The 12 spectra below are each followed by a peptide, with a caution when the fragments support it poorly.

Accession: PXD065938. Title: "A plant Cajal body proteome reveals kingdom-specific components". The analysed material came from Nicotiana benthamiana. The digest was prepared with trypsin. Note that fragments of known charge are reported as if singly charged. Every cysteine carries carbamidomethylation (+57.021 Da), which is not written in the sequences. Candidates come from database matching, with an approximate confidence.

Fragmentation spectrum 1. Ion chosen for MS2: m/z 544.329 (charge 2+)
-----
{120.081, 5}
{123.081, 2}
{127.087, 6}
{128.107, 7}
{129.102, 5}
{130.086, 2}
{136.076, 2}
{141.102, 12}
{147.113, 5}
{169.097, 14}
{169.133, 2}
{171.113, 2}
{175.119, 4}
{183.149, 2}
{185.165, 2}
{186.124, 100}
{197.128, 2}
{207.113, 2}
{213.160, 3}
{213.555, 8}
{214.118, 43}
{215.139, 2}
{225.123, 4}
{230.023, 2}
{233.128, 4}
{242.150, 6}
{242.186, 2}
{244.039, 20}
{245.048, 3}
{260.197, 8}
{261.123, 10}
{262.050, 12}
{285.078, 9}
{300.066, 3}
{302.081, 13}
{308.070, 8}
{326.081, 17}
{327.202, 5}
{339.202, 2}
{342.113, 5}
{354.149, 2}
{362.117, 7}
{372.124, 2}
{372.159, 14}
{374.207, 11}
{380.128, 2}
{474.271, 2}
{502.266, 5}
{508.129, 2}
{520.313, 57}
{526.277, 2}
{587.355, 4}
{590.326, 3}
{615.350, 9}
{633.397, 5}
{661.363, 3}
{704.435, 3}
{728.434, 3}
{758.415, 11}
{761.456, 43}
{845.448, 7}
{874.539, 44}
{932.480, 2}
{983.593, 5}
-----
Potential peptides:
- NVIGALPYLK | 0.99
Monoisotopic mass: 1086.6437 Da
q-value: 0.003
Cleavage: one end was not made by the enzyme
Residues whose order the peaks leave open: N1-V2, P7-Y8
Peaks accounted for:
a2+: 186.124
y4+: 520.313
y8+: 874.539
y7+: 761.456
b2+: 214.118
int(LPY): 374.207
int(PY): 261.123
y2+: 260.197
int(IGA): 242.150
y1-H2O+: 129.102
y1+: 147.113
y5+: 633.397
b3+: 327.202
int(PY-CO): 233.128
y6+: 704.435
int(VI): 213.160
y1-NH3+: 130.086
int(GALP): 339.202
immonium Y: 136.076
int(VI-CO): 185.165
int(IG): 171.113
y2-H2O+: 242.186

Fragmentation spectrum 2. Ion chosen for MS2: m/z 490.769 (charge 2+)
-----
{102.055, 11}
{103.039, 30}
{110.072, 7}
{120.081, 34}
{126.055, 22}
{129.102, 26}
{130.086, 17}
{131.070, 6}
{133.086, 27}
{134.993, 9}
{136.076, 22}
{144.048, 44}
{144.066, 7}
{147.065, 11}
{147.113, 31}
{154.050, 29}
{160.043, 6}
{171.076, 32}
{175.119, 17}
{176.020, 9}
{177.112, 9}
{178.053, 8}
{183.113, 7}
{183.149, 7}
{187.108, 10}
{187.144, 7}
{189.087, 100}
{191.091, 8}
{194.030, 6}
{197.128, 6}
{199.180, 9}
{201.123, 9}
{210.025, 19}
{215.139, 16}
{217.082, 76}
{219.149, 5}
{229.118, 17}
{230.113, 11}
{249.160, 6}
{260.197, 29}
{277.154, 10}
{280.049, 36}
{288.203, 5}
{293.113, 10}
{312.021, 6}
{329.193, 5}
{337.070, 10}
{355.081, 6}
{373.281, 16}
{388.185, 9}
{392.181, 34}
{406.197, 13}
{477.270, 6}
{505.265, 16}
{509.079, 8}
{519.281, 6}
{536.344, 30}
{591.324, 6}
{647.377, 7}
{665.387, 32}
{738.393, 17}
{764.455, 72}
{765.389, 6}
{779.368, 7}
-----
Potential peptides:
- SEVEYLLK | 0.99
Monoisotopic mass: 979.5226 Da
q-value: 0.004
Cleavage: one end was not made by the enzyme
Residues whose order the peaks leave open: S1-E2
Peaks accounted for:
a2+: 189.087
b2+: 217.082
y6+: 764.455
int(VEY): 392.181
y5+: 665.387
y1+: 147.113
y4+: 536.344
y2+: 260.197
y1-H2O+: 129.102
immonium Y: 136.076
y1-NH3+: 130.086
y3+: 373.281
int(VEYL): 505.265
int(EYL): 406.197
immonium E: 102.055
int(EYL-H2O): 388.185
y5-H2O+: 647.377
int(EYLL): 519.281

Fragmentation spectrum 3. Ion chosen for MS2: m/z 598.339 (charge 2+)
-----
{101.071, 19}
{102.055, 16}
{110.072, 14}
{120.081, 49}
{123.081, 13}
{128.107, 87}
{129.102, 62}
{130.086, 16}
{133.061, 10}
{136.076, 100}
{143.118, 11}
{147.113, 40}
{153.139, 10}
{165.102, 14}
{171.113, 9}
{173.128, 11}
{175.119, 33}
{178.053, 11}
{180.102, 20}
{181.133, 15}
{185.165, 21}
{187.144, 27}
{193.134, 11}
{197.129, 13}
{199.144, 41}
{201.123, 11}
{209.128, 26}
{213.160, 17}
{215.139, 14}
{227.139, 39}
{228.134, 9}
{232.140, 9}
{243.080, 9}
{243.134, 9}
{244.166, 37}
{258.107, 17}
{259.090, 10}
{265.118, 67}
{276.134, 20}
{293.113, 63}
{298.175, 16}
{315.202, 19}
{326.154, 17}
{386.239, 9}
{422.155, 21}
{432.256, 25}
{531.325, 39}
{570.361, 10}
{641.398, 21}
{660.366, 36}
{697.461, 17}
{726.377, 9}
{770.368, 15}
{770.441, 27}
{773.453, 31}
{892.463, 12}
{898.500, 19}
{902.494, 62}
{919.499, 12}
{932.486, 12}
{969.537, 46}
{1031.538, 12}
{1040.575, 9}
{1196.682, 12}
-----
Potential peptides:
- (ac)-LAAQEAALAAPK | 0.80
Peaks accounted for:
a1+: 128.107
y1-H2O+: 129.102
y10+: 969.537
a2+: 199.144
y1+: 147.113
b2+: 227.139
y2+: 244.166
y8+: 770.441
b2-H2O+: 209.128
y7+: 641.398
y9+: 898.500
y3+: 315.202
immonium Q: 101.071
y1-NH3+: 130.086
immonium E: 102.055
b3+: 298.175
y6+: 570.361
y11+: 1040.575
y4+: 386.239

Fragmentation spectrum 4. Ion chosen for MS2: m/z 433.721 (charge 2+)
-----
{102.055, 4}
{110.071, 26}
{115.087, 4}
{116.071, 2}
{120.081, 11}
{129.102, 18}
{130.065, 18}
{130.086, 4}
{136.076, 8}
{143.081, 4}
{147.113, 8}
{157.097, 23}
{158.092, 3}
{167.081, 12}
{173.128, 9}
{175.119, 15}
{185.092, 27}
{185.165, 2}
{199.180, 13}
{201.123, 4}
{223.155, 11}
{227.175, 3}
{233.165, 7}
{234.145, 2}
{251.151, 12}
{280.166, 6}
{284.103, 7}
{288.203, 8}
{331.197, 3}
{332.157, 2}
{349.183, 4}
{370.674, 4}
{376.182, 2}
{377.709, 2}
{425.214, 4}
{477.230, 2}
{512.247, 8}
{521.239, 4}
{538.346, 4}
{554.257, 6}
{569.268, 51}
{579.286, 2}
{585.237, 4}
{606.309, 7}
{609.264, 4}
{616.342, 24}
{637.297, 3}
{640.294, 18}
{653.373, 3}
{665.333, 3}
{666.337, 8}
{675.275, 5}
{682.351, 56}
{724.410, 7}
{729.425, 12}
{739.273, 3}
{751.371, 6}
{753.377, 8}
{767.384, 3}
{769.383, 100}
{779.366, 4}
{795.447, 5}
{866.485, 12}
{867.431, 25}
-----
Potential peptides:
- PSLGYSSR | 0.99
Monoisotopic mass: 865.4294 Da
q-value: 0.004
Cleavage: one end was not made by the enzyme
Residues whose order the peaks leave open: none
Peaks accounted for:
y7+: 769.383
y6+: 682.351
y5+: 569.268
b2+: 185.092
a2+: 157.097
y1+: 175.119
b2-H2O+: 167.081
int(SL-CO): 173.128
immonium Y: 136.076
y4+: 512.247
b3-H2O+: 280.166
y7-H2O+: 751.371
y3+: 349.183
int(SL): 201.123
y1-NH3+: 158.092
y3-NH3+: 332.157

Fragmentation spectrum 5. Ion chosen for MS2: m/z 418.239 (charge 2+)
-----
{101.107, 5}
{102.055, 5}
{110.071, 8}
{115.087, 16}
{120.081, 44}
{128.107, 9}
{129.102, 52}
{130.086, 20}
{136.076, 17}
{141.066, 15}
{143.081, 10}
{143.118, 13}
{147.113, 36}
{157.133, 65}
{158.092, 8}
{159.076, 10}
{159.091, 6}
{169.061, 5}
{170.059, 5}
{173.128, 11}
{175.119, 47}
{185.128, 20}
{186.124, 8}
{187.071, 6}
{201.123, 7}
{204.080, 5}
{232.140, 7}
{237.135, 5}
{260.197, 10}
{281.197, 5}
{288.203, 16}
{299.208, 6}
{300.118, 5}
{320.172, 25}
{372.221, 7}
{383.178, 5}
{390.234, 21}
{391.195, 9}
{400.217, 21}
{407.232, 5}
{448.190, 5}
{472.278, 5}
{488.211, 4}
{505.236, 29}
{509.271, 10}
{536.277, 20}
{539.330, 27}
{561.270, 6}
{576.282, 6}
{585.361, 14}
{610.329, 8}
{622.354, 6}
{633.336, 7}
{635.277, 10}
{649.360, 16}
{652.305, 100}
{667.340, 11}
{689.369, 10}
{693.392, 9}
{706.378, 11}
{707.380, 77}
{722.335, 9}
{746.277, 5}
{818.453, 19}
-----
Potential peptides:
- KGIEM(ox)LK with an M+1 precursor | 0.90
Monoisotopic mass: 833.4681 Da
Residues whose order the peaks leave open: none
Peaks accounted for:
y6+ isotope: 707.380
y1-H2O+: 129.102
y1+: 147.113
y4+: 536.277
y1-NH3+: 130.086
y5+: 649.360
y5-CH4SO+: 585.361
y6+: 706.378
y2+: 260.197
b2+: 186.124
b3+: 299.208
y3+: 407.232
a1+: 101.107
b3-H2O+: 281.197
y4-CH4SO+: 472.278
immonium E: 102.055

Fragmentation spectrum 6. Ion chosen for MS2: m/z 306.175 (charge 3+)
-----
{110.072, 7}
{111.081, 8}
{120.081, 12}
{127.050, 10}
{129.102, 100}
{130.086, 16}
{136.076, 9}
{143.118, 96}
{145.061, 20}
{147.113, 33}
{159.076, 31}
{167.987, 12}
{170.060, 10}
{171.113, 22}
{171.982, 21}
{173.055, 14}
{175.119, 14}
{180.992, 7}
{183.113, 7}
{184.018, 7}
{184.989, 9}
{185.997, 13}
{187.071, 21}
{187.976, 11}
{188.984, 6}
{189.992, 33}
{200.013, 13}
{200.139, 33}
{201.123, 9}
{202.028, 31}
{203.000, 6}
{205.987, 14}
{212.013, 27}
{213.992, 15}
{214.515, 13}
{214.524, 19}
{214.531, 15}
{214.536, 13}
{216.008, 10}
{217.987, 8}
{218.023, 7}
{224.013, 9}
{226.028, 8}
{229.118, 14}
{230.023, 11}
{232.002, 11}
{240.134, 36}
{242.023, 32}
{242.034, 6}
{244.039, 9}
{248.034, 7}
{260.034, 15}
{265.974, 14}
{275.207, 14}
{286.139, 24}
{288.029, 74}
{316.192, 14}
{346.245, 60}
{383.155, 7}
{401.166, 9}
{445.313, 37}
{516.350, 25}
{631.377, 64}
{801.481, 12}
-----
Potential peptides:
- N(deam)GLDAVAKK | 0.98
Monoisotopic mass: 915.5025 Da
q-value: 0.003
Residues whose order the peaks leave open: none
Peaks accounted for:
y1-H2O+: 129.102
y6+: 631.377
y3+: 346.245
y4+: 445.313
y1+: 147.113
y5+: 516.350
b3+: 286.139
a2+: 145.061
y1-NH3+: 130.086
b2+: 173.055
y2+: 275.207
y6++: 316.192
y8+: 801.481
b4+: 401.166
b4-H2O+: 383.155

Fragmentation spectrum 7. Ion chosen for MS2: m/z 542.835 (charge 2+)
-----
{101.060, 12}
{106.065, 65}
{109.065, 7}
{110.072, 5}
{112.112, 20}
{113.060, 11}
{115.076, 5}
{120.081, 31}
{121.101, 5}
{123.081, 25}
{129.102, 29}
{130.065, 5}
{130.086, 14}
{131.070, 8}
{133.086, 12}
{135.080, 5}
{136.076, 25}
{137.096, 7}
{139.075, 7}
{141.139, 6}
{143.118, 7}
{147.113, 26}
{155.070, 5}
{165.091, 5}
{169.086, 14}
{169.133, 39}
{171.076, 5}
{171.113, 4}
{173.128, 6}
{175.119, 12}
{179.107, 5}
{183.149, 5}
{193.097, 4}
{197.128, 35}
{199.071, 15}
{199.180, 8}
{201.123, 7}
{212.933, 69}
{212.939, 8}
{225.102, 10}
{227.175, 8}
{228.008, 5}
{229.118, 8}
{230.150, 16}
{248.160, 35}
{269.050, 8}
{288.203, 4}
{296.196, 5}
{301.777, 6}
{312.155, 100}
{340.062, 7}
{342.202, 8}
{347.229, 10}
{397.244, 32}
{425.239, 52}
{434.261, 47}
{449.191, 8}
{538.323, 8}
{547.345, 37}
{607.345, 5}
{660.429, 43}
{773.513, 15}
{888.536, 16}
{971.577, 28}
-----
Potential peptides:
- (+26)-IGDLLISVTK | 0.65
Peaks accounted for:
b3+: 312.155
b4+: 425.239
y4+: 434.261
y6+: 660.429
a2+: 169.133
y5+: 547.345
y2+: 248.160
b2+: 197.128
a4+: 397.244
y1-H2O+: 129.102
y1+: 147.113
a1+: 112.112
y8+: 888.536
y2-H2O+: 230.150
y7+: 773.513
y1-NH3+: 130.086
y3+: 347.229
b5+: 538.323
int(DL): 229.118
int(LL): 227.175
int(LL-CO): 199.180
int(DLL): 342.202
int(IS): 201.123
int(IS-CO): 173.128

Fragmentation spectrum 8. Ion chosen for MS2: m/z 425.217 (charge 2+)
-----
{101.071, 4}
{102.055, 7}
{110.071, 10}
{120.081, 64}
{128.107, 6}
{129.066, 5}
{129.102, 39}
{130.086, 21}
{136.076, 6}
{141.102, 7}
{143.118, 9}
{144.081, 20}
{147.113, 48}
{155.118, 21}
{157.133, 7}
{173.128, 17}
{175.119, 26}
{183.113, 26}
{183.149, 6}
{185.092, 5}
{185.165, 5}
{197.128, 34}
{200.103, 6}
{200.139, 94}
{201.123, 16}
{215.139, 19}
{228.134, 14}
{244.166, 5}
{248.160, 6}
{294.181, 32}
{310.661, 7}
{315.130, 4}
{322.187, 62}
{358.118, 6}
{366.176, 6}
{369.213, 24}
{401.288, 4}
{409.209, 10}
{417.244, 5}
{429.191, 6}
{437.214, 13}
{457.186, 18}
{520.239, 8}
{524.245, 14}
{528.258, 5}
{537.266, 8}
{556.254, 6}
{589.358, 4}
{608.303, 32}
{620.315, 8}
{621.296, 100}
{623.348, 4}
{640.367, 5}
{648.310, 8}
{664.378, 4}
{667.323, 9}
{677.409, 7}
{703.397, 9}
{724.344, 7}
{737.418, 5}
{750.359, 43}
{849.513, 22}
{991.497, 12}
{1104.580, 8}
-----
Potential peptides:
- (+26)-VGCNVFK | 0.80
Peaks accounted for:
immonium F: 120.081
y1+: 147.113
y1-H2O+: 129.102
y2+: 294.181
b2+: 183.113
y1-NH3+: 130.086
a2+: 155.118
b4+: 457.186
y5+: 667.323
y6+: 724.344
a4+: 429.191
b5+: 556.254
a5+: 528.258

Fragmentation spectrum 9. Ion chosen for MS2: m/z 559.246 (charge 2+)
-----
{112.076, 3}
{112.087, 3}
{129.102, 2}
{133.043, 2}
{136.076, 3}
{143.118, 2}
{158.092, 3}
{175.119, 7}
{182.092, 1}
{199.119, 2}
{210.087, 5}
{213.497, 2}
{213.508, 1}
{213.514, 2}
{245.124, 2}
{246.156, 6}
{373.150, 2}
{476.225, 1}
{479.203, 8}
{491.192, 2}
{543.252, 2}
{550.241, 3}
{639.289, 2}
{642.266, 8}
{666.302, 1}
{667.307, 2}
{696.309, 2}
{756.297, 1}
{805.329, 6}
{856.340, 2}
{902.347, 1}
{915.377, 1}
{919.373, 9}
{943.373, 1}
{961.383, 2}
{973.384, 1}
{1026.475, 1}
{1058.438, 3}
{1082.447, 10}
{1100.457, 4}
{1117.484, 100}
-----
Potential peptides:
- (ac)-RNYYGCSR | 0.85
Monoisotopic mass: 1116.4771 Da
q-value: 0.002
Residues whose order the peaks leave open: none
Peaks accounted for:
parent+: 1117.484
y7+: 919.373
y4+: 479.203
y5+: 642.266
y1+: 175.119
y6+: 805.329
y1-NH3+: 158.092
immonium Y: 136.076
immonium R-NH3: 112.087
parent-H2O++: 550.241
b5+: 696.309
immonium C(cam): 133.043
b6+: 856.340
b4+: 639.289
y2-NH3+: 245.124
b1+: 199.119
y7-NH3+: 902.347
a7+: 915.377
b3+: 476.225
b7+: 943.373

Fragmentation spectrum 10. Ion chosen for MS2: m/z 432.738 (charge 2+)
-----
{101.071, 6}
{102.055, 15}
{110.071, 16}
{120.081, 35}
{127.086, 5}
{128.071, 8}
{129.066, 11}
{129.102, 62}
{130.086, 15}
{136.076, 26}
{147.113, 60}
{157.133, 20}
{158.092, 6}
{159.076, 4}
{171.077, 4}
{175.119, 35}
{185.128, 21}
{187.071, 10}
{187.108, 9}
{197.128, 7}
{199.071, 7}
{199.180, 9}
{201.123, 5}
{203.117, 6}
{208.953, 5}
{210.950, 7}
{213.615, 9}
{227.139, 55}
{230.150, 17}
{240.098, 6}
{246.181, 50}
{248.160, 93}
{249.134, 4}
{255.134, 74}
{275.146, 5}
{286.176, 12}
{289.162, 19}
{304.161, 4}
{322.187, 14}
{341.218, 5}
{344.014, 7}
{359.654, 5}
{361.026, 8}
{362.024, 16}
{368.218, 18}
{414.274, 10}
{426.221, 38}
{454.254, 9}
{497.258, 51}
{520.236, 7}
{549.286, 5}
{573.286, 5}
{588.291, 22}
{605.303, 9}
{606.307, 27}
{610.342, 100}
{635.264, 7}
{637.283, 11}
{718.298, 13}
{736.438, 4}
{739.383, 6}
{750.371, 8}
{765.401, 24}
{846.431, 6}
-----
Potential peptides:
- (+26)-VELAHGGR | 0.85
Monoisotopic mass: 863.4613 Da
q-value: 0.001
Residues whose order the peaks leave open: none
Peaks accounted for:
y6+: 610.342
b2+: 255.134
a2+: 227.139
y5+: 497.258
y4+: 426.221
y1+: 175.119
y3+: 289.162
b3+: 368.218
immonium H: 110.071
immonium E: 102.055
int(LAH): 322.187
y4++: 213.615
y1-NH3+: 158.092
y7+: 739.383
y5++: 249.134

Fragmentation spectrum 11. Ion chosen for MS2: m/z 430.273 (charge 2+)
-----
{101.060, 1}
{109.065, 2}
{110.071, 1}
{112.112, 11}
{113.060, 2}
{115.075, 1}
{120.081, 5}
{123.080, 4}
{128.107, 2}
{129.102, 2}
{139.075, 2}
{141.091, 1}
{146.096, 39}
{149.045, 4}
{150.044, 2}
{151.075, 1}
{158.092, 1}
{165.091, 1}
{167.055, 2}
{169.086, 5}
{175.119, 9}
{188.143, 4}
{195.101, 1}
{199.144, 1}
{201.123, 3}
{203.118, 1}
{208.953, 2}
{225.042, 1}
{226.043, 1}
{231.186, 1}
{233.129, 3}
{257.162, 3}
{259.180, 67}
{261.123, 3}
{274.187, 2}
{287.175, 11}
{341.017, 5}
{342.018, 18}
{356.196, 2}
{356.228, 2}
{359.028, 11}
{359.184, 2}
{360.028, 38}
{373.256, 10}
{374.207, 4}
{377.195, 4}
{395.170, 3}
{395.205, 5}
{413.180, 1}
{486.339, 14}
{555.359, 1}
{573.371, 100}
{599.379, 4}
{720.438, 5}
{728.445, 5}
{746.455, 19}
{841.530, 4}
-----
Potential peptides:
- (+26)-LFSIVVR | 0.50
Peaks accounted for:
y5+: 573.371
a2+: 259.180
y4+: 486.339
a1+: 112.112
b2+: 287.175
y3+: 373.256
y1+: 175.119
y6+: 720.438
immonium F: 120.081
b3+: 374.207
y2-NH3+: 257.162
int(SI): 201.123
y2+: 274.187
b3-H2O+: 356.196
y3-NH3+: 356.228
int(VV): 199.144
y1-NH3+: 158.092
y5-H2O+: 555.359

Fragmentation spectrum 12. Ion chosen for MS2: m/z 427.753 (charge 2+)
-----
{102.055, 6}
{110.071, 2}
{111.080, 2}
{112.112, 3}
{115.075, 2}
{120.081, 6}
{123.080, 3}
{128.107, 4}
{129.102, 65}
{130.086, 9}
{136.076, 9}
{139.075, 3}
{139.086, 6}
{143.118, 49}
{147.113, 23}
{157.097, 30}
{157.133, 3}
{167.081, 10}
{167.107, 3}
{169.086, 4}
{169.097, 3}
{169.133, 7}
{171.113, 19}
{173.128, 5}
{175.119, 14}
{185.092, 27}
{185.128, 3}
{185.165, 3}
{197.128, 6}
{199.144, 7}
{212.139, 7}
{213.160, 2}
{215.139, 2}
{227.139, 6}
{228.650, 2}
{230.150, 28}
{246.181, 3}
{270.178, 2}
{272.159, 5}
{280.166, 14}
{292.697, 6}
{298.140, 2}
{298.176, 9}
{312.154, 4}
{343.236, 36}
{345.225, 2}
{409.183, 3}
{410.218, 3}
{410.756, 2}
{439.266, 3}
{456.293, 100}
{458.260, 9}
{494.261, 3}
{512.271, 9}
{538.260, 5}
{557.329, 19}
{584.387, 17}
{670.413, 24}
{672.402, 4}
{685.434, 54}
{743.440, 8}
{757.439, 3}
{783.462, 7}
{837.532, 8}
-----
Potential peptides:
- (+26)-ASLVDPVK | 0.65
Peaks accounted for:
y1-H2O+: 129.102
y3+: 343.236
a2+: 157.097
b2+: 185.092
y6+: 670.413
y1+: 147.113
y5+: 557.329
b3-H2O+: 280.166
b2-H2O+: 167.081
y4+: 458.260
b5+: 512.271
b3+: 298.176
y1-NH3+: 130.086
int(VDP): 312.154
y7+: 757.439
y2+: 246.181
b5-H2O+: 494.261
a3+: 270.178